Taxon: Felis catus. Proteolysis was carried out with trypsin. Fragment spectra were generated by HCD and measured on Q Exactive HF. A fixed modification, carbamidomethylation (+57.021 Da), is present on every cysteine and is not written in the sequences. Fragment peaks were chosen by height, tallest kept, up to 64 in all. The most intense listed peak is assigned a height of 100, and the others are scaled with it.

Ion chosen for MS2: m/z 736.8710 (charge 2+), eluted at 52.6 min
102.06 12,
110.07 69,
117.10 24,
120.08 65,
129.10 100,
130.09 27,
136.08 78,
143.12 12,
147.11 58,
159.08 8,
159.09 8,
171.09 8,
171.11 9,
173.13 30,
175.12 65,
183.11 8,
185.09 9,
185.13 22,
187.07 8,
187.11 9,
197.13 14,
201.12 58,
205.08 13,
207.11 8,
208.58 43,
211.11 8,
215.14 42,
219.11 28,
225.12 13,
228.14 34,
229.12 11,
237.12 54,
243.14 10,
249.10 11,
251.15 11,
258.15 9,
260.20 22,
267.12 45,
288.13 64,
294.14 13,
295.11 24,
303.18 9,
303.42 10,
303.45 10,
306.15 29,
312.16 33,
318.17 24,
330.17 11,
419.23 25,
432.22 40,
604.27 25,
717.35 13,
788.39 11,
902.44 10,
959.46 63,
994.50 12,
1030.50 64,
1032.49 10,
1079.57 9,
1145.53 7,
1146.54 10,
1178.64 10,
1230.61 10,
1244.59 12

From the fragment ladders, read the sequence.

At charge 2+, a precursor m/z of 736.8710 gives a neutral mass of 1471.727 Da.

y ladder from the C-terminus, baseline water + proton = 19.018:
y1 175.12: +156.10 = R
y? 303.18: +128.06 = tentatively Q, or A + G, order unknown
y? 432.22: +129.04 = E
y? 604.27: +172.05 = tentatively D + G, order unknown
y? 717.35: +113.08 = L/I
y? 788.39: +71.04 = A
y? 902.44: +114.05 = N
y? 959.46: +57.02 = G
y? 1030.50: +71.04 = A
y? 1230.61: +200.11 = tentatively L/I + S, or T + V, order unknown
Last y ion to MH+: 242.12 = tentatively E + L/I, or K + N, order unknown

b series, N-terminal end first, starting from the mass of a proton (1.007):
b2 243.14: +242.13 = tentatively E + L/I, or K + N, order unknown
b3 330.17: +87.03 = S

Across the two ladders, b 330.17 to the complement of y 1030.50: 113.07 = L/I

These steps get as far as [gap 242.13]SLAGNAL[gap 172.05]E[gap 128.06]R, leaving the gaps open. L stands for leucine or isoleucine, which have the same mass.

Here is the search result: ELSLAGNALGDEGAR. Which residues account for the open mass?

242.13 Da is EL, whose residues add up to 242.127.
172.05 Da is GD, whose residues add up to 172.048.
128.06 Da is GA, whose residues add up to 128.059.
Calculated mass 1471.727 Da; observed 1471.727 Da.

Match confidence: 0.99
Marked peaks: a1+ 102.06, y1+ 175.12, a2+ 215.14, b2-H2O+ 225.12, b2+ 243.14, y3+ 303.18, b3-H2O+ 312.16, b3+ 330.17, y4+ 432.22, y6+ 604.27, y7+ 717.35, y8+ 788.39, y9+ 902.44, y10+ 959.46, y11+ 1030.50, y13+ 1230.61